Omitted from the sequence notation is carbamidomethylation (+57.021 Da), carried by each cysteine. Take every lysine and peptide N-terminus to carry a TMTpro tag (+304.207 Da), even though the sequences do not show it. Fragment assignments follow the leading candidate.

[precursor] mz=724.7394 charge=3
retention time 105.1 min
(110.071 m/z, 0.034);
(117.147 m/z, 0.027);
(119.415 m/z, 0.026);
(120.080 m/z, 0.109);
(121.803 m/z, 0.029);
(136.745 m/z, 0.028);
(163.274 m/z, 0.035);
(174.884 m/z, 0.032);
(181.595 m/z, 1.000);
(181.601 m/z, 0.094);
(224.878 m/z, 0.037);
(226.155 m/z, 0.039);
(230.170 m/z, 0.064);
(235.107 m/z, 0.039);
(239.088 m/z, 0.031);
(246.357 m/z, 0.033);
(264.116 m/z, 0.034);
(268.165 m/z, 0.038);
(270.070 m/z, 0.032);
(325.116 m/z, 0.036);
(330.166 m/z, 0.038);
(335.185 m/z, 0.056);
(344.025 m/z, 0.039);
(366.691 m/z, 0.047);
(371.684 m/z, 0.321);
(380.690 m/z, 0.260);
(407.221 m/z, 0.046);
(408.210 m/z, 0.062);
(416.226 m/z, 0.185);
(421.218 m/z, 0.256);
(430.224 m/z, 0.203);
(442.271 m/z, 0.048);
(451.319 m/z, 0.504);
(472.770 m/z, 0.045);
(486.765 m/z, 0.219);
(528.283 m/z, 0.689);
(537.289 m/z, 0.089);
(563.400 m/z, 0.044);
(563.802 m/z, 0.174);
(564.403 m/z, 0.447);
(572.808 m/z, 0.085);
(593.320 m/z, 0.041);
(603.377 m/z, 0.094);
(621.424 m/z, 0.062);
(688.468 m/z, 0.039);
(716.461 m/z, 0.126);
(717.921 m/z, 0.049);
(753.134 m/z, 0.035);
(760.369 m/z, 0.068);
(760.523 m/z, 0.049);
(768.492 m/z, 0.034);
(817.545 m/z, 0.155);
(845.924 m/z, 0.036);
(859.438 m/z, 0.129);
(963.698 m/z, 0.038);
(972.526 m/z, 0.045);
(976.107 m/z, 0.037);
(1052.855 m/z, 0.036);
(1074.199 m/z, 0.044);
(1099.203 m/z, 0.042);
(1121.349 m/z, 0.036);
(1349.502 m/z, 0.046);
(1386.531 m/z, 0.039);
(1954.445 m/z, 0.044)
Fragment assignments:
451.319: y1 +K
564.403: y2 +L
442.271: b1 +H
330.166: b3^2 +GC
760.369: b4 +T
380.690: b4^2
859.438: b5 +V
430.224: b5^2
972.526: b6 +L
486.765: b6^2
537.289: b7^2 +T
572.808: b8^2 +A
760.523: y4-H3PO4
817.545: y5-H3PO4
371.684: b4-H2O^2
421.218: b5-H2O^2
528.283: b7-H2O^2
563.802: b8-H2O^2
110.071: Imm-H
Candidates, best first:
1. HGCTVLTALGT[+79.9663]ILK, fairly confident, 95%
PTMs: phosphorylation on T11
Elemental formula: C81[13C]14H165N20[15N]4O28PS
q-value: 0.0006
Source protein: Myoglobin (Mb, P04247)
Residues: 65-78
Protein's organism: Mus musculus
Precursor neutral mass: 2171.196 Da
Order not fixed by the main ion series: G2-C3, L9-I12

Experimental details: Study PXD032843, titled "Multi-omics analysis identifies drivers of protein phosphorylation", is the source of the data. The sample derives from Mus musculus. Recorded for this sample: strain: Collaborative Cross strains (mixed in multiplex); material: heart; treatment: fasted 6 hours; extract: Fe-NTA phosphopeptide enrichment; multiplexed samples: male and female mice of 58 Collaborative Cross strains plus pooled reference. Digestion was done with trypsin. Method used for fragmentation: HCD.